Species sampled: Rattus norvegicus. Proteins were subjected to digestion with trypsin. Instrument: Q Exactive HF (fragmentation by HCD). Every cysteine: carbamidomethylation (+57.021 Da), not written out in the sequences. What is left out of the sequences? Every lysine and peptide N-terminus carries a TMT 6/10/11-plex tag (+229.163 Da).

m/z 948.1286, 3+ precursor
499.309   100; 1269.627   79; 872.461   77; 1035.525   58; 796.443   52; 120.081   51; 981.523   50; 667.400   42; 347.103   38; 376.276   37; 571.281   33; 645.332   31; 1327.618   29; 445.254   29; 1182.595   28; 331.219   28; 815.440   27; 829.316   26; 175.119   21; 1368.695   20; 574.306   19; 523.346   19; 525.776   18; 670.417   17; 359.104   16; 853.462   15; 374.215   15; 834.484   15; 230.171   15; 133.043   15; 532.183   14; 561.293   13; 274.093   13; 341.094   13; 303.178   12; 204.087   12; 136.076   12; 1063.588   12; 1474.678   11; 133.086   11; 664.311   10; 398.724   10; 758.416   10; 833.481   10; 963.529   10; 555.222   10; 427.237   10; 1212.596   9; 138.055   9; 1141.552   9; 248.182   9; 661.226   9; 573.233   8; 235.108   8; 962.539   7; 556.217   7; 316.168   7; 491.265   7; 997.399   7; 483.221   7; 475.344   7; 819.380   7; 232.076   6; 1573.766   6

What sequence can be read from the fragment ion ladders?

Precursor record: m/z 948.1286 | charge 3+ | neutral mass 2841.364 Da.

y ions, from the C-terminus, starting at water plus a proton (19.018):
y1 175.119: +156.101 = R
y2 303.178: +128.059 = Q
y3 374.215: +71.037 = A
y4 445.254: +71.039 = A
y6 645.332: +200.078 = a mass that would fit A + E
y7 758.416: +113.084 = L/I
y8 815.440: +57.024 = G
y9 872.461: +57.021 = G
y10 1035.525: +163.064 = Y
y11 1182.595: +147.070 = F
y12 1269.627: +87.032 = S
y13 1368.695: +99.068 = V
Delta mass, final y ion to intact peptide (MH+): 1473.68 = a gap of unknown composition

b ladder, read from the N-terminal end, beginning with a proton (1.007):
b1 331.219: +330.212 = T with the terminal +229.16
b3 499.309: +168.090 = a mass that would fit A + P
b5 667.400: +168.091 = a mass that would fit A + P
b6 796.443: +129.043 = E
b7 853.462: +57.019 = G
b8 981.523: +128.061 = Q
b9 1141.552: +160.029 = C(+57.02)
b10 1212.596: +71.044 = A
b11 1327.618: +115.022 = D
b12 1474.678: +147.060 = F
b13 1573.766: +99.088 = V

Putting the steps together: T<168.090><168.091>EGQCADFVSFYGGL<200.078>AAQR. This is not a full sequence. L stands for leucine or isoleucine, which have the same mass.

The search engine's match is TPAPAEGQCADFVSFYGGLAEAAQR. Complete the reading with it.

The gap of 168.090 is PA, calculated 168.090.
The gap of 168.091 is PA, calculated 168.090.
The gap of 200.078 is AE, calculated 200.080.
Peptide mass: 2841.359 Da (calculated).

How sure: confident, 99%
Peak identities: b3 (499.31), y12 (1269.63), y9 (872.46), y10 (1035.53), b6 (796.44), imm F (120.08), b8 (981.52), b5 (667.40), int CAD (347.10), y6 (645.33), b11 (1327.62), y4 (445.25), y11 (1182.60), b1 (331.22), y8 (815.44), y1 (175.12), y13 (1368.70), b7 (853.46), y3 (374.22), whole tag (230.17), imm C(cam) (133.04), y2 (303.18), imm Y (136.08), b12 (1474.68), y7 (758.42), b10 (1212.60), b9 (1141.55), int SF (235.11), int PAEGQ (483.22), int CA (232.08), b13 (1573.77)